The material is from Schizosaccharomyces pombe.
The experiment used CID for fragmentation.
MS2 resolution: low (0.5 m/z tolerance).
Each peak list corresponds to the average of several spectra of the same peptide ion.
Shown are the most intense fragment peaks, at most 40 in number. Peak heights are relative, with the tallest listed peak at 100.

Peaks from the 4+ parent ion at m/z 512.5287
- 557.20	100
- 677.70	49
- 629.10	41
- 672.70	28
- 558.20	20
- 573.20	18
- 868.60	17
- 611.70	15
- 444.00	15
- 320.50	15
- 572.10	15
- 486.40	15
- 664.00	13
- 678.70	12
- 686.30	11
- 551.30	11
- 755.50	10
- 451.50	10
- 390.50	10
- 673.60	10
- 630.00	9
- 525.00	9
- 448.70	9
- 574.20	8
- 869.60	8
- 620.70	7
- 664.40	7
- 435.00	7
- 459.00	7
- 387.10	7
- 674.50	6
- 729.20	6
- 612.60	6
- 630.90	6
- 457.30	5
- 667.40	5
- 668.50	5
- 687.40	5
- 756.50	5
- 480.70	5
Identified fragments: 451.50 y7++; 572.10 y9++; 629.10 y10++; 672.70 y11++; 448.70 y11+++; 729.20 y12++; 525.00 y13+++; 557.20 y14+++; 611.70 y15+++; 755.50 y6-NH3+; 573.20 b5-H2O+; 686.30 b6-H2O+; 486.40 y4-NH3+ or y12+++; 687.40 b6-H2O+ isotope; 756.50 y6-NH3+ isotope
Candidates, best first:
* QSYPDLSNQLERILSRK (99%)
Mods: none
Intensity explained: 52%
Bonds covered: 8 of 16
Source protein: Probable transketolase (SPBC2G5.05, Q9URM2)
Location: 325-341
Order taken from the database: Q1-S2, Q9-L10, E11-K17